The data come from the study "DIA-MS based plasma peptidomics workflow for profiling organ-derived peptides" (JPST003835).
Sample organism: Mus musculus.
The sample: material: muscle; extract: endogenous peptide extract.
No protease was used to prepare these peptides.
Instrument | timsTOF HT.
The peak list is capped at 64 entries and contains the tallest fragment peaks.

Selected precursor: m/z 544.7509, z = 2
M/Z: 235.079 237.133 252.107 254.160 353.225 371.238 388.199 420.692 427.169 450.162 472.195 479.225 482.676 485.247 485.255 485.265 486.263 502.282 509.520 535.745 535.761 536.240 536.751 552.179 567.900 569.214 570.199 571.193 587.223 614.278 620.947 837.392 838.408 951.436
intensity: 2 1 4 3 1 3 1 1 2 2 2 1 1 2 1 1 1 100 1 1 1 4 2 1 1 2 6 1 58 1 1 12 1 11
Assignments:
502.282: y4
587.223: b5
837.392: y7
951.436: y8
570.199: b5-NH3
536.240: p-NH3++
252.107: b2
254.160: internal PR
472.195: b4
450.162: internal NGYD
569.214: b5-H2O
420.692: b7++
535.745: p-H2O++
485.255: y4-NH3
388.199: y3-NH3
Top candidate: HNGYDPRVM (prob. 0.99)
Modified residues: none
Monoisotopic mass: 1087.4869 Da
Mass error: +0.3 ppm
Share of listed intensity explained: 88%
Bond coverage: 5 of 8
Protein match: Creatine kinase S-type, mitochondrial (Ckmt2, Q6P8J7)
Organism: Mus musculus
Order taken from the database: G3-Y4, P6-R7, V8-M9